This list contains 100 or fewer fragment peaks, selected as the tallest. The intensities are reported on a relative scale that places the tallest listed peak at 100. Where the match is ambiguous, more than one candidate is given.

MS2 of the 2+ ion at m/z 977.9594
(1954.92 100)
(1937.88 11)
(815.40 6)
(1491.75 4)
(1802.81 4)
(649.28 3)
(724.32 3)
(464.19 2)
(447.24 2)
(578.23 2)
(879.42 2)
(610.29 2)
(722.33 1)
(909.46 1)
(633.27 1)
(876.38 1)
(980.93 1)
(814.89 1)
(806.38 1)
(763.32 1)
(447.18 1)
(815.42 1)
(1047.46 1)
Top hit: YYHNANLGNANIYSANR
P(correct): 0.90
Modifications: none
Chemical formula: C85H123N27O27
Calculated monoisotopic mass: 1953.9082 Da
Protein: Porin (SAMN05444388_101124, A0A1M5FVJ1)
Location: 273-289
Specificity: one end was not made by the enzyme
Order not fixed by the main ion series: L7-N9, A10-I12, S14-R17
Identified fragments: y_4 = 447.24, b_3 = 464.19, b_4 = 578.23, y_5 = 610.29, b_5 = 649.28, b_6 = 763.32, y_15-NH3²⁺ = 806.38, y_15²⁺ = 814.89, b_9 = 1047.46, y_14 = 1491.75, precursor = 1954.92

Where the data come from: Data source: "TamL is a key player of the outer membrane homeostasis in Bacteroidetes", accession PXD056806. The biological source of the sample is Flavobacterium johnsoniae. Experimental condition: medium: CYE medium. The digest was prepared with trypsin. For these measurements the instrument was timsTOF Pro.